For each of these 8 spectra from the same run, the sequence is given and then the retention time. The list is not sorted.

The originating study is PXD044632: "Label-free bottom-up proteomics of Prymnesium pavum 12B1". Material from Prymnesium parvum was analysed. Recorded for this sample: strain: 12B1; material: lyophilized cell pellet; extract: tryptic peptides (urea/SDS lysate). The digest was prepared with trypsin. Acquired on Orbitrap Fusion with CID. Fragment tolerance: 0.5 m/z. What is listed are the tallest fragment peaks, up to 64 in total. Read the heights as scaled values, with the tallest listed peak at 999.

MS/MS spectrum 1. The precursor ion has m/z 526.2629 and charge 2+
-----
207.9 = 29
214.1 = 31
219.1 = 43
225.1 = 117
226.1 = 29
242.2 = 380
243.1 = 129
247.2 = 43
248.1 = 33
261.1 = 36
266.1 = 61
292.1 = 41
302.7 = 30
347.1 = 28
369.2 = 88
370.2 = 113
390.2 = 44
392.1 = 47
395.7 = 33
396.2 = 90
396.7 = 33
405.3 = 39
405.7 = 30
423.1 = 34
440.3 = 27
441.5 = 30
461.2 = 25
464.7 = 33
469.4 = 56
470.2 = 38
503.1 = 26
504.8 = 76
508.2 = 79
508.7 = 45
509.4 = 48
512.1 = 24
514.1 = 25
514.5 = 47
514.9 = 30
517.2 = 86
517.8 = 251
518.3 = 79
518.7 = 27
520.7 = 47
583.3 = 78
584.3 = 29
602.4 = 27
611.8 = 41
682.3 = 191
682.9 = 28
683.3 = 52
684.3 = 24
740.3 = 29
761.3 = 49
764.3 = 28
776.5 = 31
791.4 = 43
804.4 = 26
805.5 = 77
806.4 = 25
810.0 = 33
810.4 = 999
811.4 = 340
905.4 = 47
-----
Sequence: IQQVC(+57.02)FEK
Match confidence: 99%
Explained peaks:
b2-17 225.1
b2 242.2
b3 370.2
b4 469.4
precursor-18^2 517.2
y4 583.3
y4+i 584.3
y5 682.3
b6 776.5
y6 810.4
y6+i 811.4
b7 905.4
Recorded at 45.2 min

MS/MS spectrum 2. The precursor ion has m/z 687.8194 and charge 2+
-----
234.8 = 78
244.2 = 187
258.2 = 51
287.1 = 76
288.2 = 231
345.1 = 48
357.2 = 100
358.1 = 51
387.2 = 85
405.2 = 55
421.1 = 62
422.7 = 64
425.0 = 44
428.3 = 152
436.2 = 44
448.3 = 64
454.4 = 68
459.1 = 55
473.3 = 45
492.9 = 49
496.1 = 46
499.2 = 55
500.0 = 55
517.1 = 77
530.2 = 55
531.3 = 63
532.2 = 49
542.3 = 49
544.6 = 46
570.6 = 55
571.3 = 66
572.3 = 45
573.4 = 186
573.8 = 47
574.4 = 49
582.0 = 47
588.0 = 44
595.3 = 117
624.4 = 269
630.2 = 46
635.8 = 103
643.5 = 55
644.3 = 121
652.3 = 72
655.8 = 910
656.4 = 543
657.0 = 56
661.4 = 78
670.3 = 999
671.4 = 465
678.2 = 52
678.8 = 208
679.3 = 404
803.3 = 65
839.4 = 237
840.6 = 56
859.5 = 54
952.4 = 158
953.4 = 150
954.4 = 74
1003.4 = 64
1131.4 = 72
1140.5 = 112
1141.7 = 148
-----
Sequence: SM(+15.99)STLC(+57.02)GYSKPK
Match confidence: 99%
Explained peaks:
y2 244.2
y4 459.1
y11^2 644.3
y6-18 661.4
b6-18 678.2
precursor-18^2 678.8
y6 679.3
y7 839.4
y7+i 840.6
y8 952.4
b9 1003.4
b10 1131.4
y10 1140.5
Recorded at 24.8 min

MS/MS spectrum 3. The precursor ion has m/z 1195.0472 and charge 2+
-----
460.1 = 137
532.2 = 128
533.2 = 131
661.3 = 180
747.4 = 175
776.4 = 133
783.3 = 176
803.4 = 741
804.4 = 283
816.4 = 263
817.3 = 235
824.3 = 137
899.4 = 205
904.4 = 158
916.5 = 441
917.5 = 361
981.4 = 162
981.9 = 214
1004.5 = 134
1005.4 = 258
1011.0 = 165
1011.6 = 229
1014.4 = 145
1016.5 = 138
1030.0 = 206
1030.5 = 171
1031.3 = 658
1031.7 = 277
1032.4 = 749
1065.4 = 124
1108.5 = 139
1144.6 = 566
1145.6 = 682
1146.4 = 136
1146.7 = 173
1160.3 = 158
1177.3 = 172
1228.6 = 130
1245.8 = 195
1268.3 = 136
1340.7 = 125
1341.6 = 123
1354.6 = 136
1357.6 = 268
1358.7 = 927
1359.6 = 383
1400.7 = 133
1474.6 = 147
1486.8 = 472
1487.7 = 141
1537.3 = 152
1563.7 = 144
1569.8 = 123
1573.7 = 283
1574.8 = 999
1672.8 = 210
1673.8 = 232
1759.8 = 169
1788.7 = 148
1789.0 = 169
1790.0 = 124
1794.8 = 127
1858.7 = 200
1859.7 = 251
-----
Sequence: SEDQAADVSEGGVIDLGDVDEIR
Match confidence: 99%
Explained peaks:
b4 460.1
y4 532.2
y7 803.4
y7+i 804.4
b8 816.4
y8-17 899.4
y8 916.5
a10 1004.5
b10-18 1014.4
b10 1032.4
y10 1144.6
b13-17 1228.6
y13 1357.6
b14 1358.7
b14+i 1359.6
y14 1486.8
y14+i 1487.7
b16-17 1569.8
y15 1573.7
y16 1672.8
y16+i 1673.8
Recorded at 98.9 min

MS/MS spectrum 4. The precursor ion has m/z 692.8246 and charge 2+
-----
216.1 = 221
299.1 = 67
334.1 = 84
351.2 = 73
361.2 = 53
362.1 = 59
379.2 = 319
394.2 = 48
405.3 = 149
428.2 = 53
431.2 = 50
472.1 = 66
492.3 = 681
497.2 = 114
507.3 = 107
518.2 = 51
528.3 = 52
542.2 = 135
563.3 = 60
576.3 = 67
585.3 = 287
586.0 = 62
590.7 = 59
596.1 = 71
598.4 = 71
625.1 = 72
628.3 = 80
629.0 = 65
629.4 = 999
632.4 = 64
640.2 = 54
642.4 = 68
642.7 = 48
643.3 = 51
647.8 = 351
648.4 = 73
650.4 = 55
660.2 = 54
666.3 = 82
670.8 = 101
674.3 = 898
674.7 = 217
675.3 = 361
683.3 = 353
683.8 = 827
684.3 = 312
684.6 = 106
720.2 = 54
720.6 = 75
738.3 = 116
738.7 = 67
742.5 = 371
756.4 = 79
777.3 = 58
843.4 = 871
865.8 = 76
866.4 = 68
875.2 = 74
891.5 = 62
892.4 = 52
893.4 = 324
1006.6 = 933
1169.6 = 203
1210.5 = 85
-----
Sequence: TNYYTIHSTER
Match confidence: 99%
Explained peaks:
b2 216.1
a3 351.2
b3-18 361.2
b3-17 362.1
b3 379.2
y3 405.3
y4 492.3
b4 542.2
y9^2 585.3
y5 629.4
y10^2 642.4
b5 643.3
precursor-18^2 683.8
b6-18 738.3
y6 742.5
b6 756.4
y7 843.4
b7 893.4
y8 1006.6
y9 1169.6
b10 1210.5
Recorded at 35.5 min

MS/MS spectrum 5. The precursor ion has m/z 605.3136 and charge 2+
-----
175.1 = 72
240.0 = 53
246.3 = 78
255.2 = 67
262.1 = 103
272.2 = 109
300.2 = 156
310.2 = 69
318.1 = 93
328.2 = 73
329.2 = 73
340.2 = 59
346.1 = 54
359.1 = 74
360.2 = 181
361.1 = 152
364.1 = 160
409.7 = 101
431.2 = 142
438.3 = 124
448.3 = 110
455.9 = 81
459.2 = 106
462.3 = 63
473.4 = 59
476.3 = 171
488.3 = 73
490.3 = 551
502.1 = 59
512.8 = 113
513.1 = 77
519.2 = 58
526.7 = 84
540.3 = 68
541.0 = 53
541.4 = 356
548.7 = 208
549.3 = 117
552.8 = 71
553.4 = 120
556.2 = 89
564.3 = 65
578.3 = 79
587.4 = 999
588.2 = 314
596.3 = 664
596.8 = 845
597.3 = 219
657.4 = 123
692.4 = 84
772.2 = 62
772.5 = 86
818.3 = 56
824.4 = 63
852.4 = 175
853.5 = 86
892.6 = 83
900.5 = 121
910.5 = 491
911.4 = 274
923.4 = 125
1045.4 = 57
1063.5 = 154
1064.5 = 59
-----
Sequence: IWGGKDDKYK
Match confidence: 99%
Explained peaks:
a2 272.2
b2 300.2
y2 310.2
b3-17 340.2
y3 438.3
y8^2 455.9
y9^2 548.7
y4 553.4
precursor-18^2 596.8
b6 657.4
y8-18 892.6
b8 900.5
y8 910.5
y8+i 911.4
b9 1063.5
b9+i 1064.5
Recorded at 22.2 min

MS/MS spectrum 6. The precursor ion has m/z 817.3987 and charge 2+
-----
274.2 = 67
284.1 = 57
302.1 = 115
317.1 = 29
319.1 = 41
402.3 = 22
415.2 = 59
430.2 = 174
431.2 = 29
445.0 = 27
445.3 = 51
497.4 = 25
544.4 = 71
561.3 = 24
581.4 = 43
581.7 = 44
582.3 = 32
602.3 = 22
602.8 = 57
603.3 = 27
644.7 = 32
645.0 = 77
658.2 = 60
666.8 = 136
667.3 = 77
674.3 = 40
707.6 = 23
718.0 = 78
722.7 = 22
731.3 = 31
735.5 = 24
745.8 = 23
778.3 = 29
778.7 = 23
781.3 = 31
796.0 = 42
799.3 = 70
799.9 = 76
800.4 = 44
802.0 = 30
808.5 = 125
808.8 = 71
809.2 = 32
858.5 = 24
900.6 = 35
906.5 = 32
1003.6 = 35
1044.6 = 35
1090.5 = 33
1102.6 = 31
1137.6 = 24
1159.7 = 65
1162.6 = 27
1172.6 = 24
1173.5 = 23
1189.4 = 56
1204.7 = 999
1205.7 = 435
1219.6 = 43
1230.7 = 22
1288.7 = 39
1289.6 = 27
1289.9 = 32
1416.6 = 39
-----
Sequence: DWQPSNQAYVQVAK
Match confidence: 99%
Explained peaks:
a2 274.2
b2-18 284.1
b2 302.1
a3 402.3
b3 430.2
b3+i 431.2
y4 445.3
y5 544.4
y12^2 666.8
precursor-18^2 808.5
y8 906.5
y9-17 1003.6
b9 1090.5
b10-17 1172.6
y11 1204.7
y11+i 1205.7
b12 1416.6
Recorded at 71.7 min

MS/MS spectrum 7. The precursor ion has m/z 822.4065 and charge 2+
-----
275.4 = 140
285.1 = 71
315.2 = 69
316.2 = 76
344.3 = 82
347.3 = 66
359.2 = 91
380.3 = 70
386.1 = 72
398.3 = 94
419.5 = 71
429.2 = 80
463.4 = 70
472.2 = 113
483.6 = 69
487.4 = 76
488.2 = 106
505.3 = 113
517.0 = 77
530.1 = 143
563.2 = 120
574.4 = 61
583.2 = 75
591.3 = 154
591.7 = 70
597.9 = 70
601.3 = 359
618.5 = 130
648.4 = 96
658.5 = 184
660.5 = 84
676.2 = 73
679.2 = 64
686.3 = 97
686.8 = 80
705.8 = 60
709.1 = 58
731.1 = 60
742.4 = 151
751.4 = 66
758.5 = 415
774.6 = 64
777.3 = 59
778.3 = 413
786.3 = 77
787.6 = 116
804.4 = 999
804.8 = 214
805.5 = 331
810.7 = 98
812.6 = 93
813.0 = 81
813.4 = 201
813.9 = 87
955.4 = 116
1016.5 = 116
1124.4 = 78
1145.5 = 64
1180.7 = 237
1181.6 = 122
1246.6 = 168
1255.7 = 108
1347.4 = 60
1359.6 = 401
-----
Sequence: FHITENQNSAINGAK
Match confidence: 99%
Explained peaks:
y3 275.4
b2 285.1
b3-18 380.3
b3 398.3
y7 660.5
b6 742.4
precursor-18^2 813.4
y10 1016.5
b10-18 1124.4
y11 1145.5
y12 1246.6
b11 1255.7
y13 1359.6
Recorded at 44.2 min

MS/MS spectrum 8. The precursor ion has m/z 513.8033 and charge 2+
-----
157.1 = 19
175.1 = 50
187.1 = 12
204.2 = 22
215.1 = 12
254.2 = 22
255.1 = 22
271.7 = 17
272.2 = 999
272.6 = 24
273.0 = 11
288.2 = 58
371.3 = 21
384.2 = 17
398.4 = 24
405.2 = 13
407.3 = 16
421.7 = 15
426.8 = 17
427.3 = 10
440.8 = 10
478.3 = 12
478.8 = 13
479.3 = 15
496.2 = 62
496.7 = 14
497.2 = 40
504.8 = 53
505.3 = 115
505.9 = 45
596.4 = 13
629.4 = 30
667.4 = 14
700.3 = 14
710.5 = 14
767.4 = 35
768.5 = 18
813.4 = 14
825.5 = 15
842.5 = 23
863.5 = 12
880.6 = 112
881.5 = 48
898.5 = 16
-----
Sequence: ALGRPTNGLK
Match confidence: 99%
Explained peaks:
b4 398.4
precursor-18^2 504.8
y6 629.4
y8 842.5
b9 880.6
b9+i 881.5
Recorded at 20.5 min